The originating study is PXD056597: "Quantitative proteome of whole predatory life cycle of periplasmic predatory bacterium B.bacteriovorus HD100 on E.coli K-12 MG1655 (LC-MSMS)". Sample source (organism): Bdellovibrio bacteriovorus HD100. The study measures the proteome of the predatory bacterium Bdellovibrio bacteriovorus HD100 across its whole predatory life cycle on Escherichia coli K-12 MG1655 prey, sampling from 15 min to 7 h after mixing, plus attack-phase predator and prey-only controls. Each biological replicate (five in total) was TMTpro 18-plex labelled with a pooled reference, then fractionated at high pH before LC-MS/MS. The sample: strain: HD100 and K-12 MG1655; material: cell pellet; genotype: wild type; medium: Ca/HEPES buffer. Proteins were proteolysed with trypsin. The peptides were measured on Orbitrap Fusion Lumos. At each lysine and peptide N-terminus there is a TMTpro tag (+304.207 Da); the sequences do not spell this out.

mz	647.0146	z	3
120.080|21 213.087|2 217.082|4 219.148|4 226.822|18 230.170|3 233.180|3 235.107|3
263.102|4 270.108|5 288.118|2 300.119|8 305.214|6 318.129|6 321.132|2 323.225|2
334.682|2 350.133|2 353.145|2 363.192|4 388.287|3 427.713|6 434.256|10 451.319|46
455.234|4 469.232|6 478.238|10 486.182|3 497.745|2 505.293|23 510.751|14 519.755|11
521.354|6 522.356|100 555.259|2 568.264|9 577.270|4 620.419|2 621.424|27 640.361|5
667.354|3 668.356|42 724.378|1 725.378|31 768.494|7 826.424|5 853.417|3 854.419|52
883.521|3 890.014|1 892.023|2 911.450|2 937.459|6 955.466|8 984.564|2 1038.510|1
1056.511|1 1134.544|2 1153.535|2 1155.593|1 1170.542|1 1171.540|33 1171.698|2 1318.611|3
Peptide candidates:
1. EAYGETTDFVAK (0.99)
Mods: only the fixed ones | Molecular formula: C75[13C]14H137N15[15N]4O28 | Theoretical neutral mass: 1938.0232 Da | Precursor error: -0.6 ppm | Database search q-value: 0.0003 | Protein's organism: Bdellovibrio bacteriovorus | Precursor neutral mass: 1938.022 Da | Residues whose order the peaks leave open: none
Ions assigned:
120.080|21(immonium F) 213.087|2(none) 217.082|4(TD internal) 219.148|4(none) 226.822|18(none) 230.170|3(none) 233.180|3(none) 235.107|3(AY internal)
263.102|4(DF internal) 270.108|5(GET-H2O internal) 288.118|2(GET internal) 300.119|8(TTD-H2O internal) 305.214|6(tag ion) 318.129|6(TTD internal) 321.132|2(none) 323.225|2(none)
334.682|2(none) 350.133|2(YGE internal) 353.145|2(none) 363.192|4(none) 388.287|3(none) 427.713|6(none) 434.256|10(b1+) 451.319|46(y1+)
455.234|4(none) 469.232|6(none) 478.238|10(none) 486.182|3(none) 497.745|2(none) 505.293|23(b2+) 510.751|14(none) 519.755|11(none)
521.354|6(none) 522.356|100(y2+) 555.259|2(none) 568.264|9(none) 577.270|4(none) 620.419|2(none) 621.424|27(y3+) 640.361|5(a3+)
667.354|3(none) 668.356|42(b3+) 724.378|1(none) 725.378|31(b4+) 768.494|7(y4+) 826.424|5(a5+) 853.417|3(none) 854.419|52(b5+)
883.521|3(y5+) 890.014|1(none) 892.023|2(none) 911.450|2(none) 937.459|6(b6-H2O+) 955.466|8(b6+) 984.564|2(y6+) 1038.510|1(b7-H2O+)
1056.511|1(b7+) 1134.544|2(none) 1153.535|2(b8-H2O+) 1155.593|1(none) 1170.542|1(none) 1171.540|33(b8+) 1171.698|2(none) 1318.611|3(b9+)